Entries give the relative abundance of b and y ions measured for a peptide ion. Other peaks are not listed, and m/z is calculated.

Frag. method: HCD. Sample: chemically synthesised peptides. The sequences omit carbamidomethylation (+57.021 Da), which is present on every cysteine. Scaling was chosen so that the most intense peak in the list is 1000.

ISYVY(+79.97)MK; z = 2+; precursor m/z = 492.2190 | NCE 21
(147.113,250) (y1)
(201.123,530) (b2)
(278.153,20) (y2)
(364.187,60) (b3)
(392.161,230) (y5++)
(435.677,50) (y6++)
(463.255,10) (b4)
(521.183,220) (y3)
(620.251,310) (y4)
(783.315,1000) (y5)
(870.347,870) (y6)

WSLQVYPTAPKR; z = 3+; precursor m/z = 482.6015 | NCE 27
(175.119,60) (y1)
(200.637,40) (y3++)
(236.156,20) (y4++)
(274.119,140) (b2)
(286.679,10) (y5++)
(335.206,660) (y6++)
(387.203,30) (b3)
(400.267,180) (y3)
(416.737,250) (y7++)
(466.272,100) (y8++)
(471.304,80) (y4)
(515.261,80) (b4)
(530.301,140) (y9++)
(572.352,160) (y5)
(586.843,160) (y10++)
(614.330,100) (b5)
(630.359,180) (y11++)
(669.404,1000) (y6)
(777.393,20) (b6)
(832.468,200) (y7)
(931.536,110) (y8)
(1059.595,10) (y9)

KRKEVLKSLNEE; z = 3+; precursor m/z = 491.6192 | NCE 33
(148.060,1000) (y1)
(271.674,56) (b4++)
(277.103,70) (y2)
(285.203,56) (b2)
(321.208,169) (b5++)
(377.750,225) (b6++)
(391.146,42) (y3)
(413.298,56) (b3)
(441.798,155) (b7++)
(485.314,141) (b8++)
(541.856,549) (b9++)
(598.877,634) (b10++)
(641.409,225) (b5)
(663.399,549) (b11++)
(719.357,85) (y6)
(754.493,225) (b6)
(832.441,56) (y7)
(882.588,70) (b7)

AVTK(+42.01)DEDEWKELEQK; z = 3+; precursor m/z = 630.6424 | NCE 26
(147.113,20) (y1)
(171.113,140) (b2)
(272.160,60) (b3)
(275.171,30) (y2)
(480.761,30) (y7++)
(517.298,20) (y4)
(545.282,20) (y8++)
(602.796,20) (y9++)
(646.341,30) (y5)
(667.317,30) (y10++)
(724.831,200) (y11++)
(774.436,20) (y6)
(809.883,210) (y12++)
(860.407,1000) (y13++)
(909.941,10) (y14++)
(1089.557,10) (y8)
(1204.584,10) (y9)
(1448.654,20) (y11)

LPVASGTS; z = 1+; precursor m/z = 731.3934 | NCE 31
(211.144,939) (b2)
(310.213,792) (b3)
(381.250,1000) (b4)
(422.188,342) (y5)
(468.282,415) (b5)
(525.303,244) (b6)
(618.309,683) (y7)
(626.351,195) (b7)

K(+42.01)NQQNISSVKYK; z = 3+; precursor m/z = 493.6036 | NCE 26
(147.113,50) (y1)
(271.140,40) (b4++)
(285.156,100) (b2)
(310.176,90) (y2)
(312.689,40) (y5++)
(328.162,180) (b5++)
(356.205,110) (y6++)
(384.704,90) (b6++)
(412.747,60) (y7++)
(413.214,70) (b3)
(428.220,80) (b7++)
(438.271,60) (y3)
(469.769,30) (y8++)
(537.340,60) (y4)
(541.273,170) (b4)
(597.828,70) (y10++)
(624.372,290) (y5)
(654.849,120) (y11++)
(655.316,680) (b5)
(711.404,1000) (y6)
(768.400,50) (b6)
(824.488,90) (y7)
(938.531,10) (y8)

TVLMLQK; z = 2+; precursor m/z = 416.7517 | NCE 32
(147.113,180) (y1)
(201.123,650) (b2)
(275.171,290) (y2)
(314.207,60) (b3)
(388.255,550) (y3)
(519.296,370) (y4)
(632.380,1000) (y5)
(731.448,70) (y6)

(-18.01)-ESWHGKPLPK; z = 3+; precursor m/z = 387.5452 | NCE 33
(147.113,210) (y1)
(199.071,40) (b2)
(227.655,140) (y4++)
(244.166,1000) (y2)
(320.213,20) (y6++)
(354.167,30) (b6++)
(357.250,100) (y3)
(388.742,180) (y7++)
(402.693,160) (b7++)
(454.302,190) (y4)
(459.235,80) (b8++)
(481.782,20) (y8++)
(522.210,190) (b4)
(579.231,120) (b5)
(639.419,60) (y6)
(707.326,150) (b6)
(776.478,20) (y7)
(804.379,30) (b7)
(917.463,40) (b8)

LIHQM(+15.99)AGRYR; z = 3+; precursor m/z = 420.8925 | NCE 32
(175.119,243) (y1)
(227.175,108) (b2)
(311.675,54) (y5++)
(338.182,81) (y2)
(364.234,108) (b3)
(385.192,108) (y6++)
(449.222,595) (y7++)
(517.751,1000) (y8++)
(551.305,54) (y4)
(574.293,162) (y9++)
(622.342,81) (y5)
(769.377,54) (y6)

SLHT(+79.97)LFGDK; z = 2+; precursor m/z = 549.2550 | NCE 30
(147.113,210) (y1)
(201.123,110) (b2)
(262.140,60) (y2)
(319.161,160) (y3)
(338.182,220) (b3)
(449.197,1000) (y7++)
(466.230,150) (y4)
(505.739,130) (y8++)
(579.314,110) (y5)
(632.280,50) (b5)
(760.328,50) (y6)
(897.387,140) (y7)

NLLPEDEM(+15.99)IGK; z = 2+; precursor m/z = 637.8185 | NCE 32
(147.113,20) (y1)
(204.134,60) (y2)
(228.134,900) (b2)
(317.218,50) (y3)
(341.218,730) (b3)
(464.254,90) (y4)
(467.713,450) (y8++)
(524.255,60) (y9++)
(593.296,90) (y5)
(708.323,110) (y6)
(837.366,90) (y7)
(934.419,1000) (y8)
(1047.503,130) (y9)

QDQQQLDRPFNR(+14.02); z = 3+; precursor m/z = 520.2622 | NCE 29
(189.135,60) (y1)
(244.093,120) (b2)
(274.153,40) (y4++)
(352.204,440) (y5++)
(372.151,90) (b3)
(409.717,470) (y6++)
(450.246,20) (y3)
(466.259,800) (y7++)
(500.210,20) (b4)
(530.288,1000) (y8++)
(547.299,240) (y4)
(594.318,690) (y9++)
(658.347,550) (y10++)
(703.400,10) (y5)
(715.860,460) (y11++)

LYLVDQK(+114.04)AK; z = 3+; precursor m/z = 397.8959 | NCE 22
(147.113,120) (y1)
(218.150,390) (y2)
(230.648,10) (y3++)
(277.155,1000) (b2)
(294.677,30) (y4++)
(352.190,60) (y5++)
(390.239,270) (b3)
(401.725,220) (y6++)
(458.267,670) (y7++)
(460.288,400) (y3)
(489.307,90) (b4)
(539.798,360) (y8++)
(588.346,170) (y4)
(604.334,70) (b5)
(703.373,910) (y5)
(732.393,20) (b6)
(802.442,400) (y6)
(915.526,30) (y7)